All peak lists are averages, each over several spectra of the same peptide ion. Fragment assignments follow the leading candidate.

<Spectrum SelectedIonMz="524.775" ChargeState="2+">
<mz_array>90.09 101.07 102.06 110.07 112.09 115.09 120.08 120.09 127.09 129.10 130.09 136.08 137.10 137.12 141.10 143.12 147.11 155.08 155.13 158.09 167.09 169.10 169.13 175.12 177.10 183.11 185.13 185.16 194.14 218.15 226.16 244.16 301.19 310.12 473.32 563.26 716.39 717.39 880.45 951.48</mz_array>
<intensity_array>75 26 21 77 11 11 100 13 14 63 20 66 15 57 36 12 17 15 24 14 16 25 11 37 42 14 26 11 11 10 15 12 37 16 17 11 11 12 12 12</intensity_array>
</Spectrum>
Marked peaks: 175.12 y1 +R | 473.32 y4 +KVA | 717.39 y6 +ED | 880.45 y7 +Y | 951.48 y8 +A | 169.10 b2 +PA | 158.09 y1-NH3 | 141.10 a2 | 102.06 imm. E | 112.09 imm. R-NH3 | 136.08 imm. Y
Possible peptides: {"PAYEDKVAR": "99%"}
Modifications: none | Molecular formula: C46H73N13O15 | Monoisotopic mass: 1047.5349 Da | From protein: Adenylosuccinate synthetase (purA, P0A7D4) | Residues: 136-144 | Organism: Escherichia coli

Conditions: Sample from Escherichia coli. The method of fragmentation was HCD.